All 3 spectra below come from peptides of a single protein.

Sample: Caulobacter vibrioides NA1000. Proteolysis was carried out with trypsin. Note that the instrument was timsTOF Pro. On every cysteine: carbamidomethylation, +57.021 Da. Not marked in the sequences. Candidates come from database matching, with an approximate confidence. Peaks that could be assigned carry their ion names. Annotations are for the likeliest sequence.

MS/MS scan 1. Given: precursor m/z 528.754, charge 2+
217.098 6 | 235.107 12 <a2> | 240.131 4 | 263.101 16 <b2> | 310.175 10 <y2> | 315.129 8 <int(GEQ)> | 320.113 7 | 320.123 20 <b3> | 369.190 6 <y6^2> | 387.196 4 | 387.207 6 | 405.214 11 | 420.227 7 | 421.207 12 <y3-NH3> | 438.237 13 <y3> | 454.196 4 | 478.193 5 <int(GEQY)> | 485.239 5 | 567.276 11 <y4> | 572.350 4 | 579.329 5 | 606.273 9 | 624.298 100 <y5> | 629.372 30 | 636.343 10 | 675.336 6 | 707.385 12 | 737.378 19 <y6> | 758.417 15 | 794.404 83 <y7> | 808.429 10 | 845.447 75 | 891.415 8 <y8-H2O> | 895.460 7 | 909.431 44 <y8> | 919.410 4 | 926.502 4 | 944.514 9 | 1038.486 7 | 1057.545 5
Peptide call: FDGIGEQYK
Estimated probability: 99%

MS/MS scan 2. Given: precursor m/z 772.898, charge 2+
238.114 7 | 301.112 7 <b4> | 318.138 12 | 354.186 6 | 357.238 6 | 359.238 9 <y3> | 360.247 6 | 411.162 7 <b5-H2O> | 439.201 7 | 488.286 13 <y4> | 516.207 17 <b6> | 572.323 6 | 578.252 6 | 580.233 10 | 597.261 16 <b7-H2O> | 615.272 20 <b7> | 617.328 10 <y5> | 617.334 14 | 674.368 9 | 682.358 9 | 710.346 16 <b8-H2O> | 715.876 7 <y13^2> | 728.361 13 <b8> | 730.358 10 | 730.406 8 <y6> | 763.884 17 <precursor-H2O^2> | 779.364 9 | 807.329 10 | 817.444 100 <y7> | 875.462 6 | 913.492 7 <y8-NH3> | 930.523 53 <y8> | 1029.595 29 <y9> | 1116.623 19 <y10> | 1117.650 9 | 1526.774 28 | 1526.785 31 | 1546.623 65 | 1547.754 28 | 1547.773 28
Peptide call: GGEGQSVLSLEEALR
Estimated probability: 99%

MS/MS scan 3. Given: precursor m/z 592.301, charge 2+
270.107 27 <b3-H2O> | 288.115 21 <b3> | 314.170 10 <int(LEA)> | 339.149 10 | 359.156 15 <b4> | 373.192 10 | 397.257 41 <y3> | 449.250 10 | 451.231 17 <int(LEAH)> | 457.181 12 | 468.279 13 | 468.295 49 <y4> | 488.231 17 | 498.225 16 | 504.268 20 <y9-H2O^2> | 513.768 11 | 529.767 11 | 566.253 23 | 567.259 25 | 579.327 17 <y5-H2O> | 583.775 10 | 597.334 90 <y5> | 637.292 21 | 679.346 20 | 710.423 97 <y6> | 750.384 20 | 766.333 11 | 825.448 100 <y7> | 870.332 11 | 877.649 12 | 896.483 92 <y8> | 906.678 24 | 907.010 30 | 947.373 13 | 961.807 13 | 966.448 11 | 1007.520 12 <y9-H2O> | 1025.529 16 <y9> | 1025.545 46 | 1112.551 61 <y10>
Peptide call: ASEADLEAHLK
Estimated probability: 99%

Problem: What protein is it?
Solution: Threonine--tRNA ligase (thrS, B8GZS7).

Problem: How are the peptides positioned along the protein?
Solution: FDGIGEQYK (153-161), ASEADLEAHLK (229-239), GGEGQSVLSLEEALR (618-632).

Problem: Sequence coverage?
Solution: 35 of 655 residues; coverage 5%.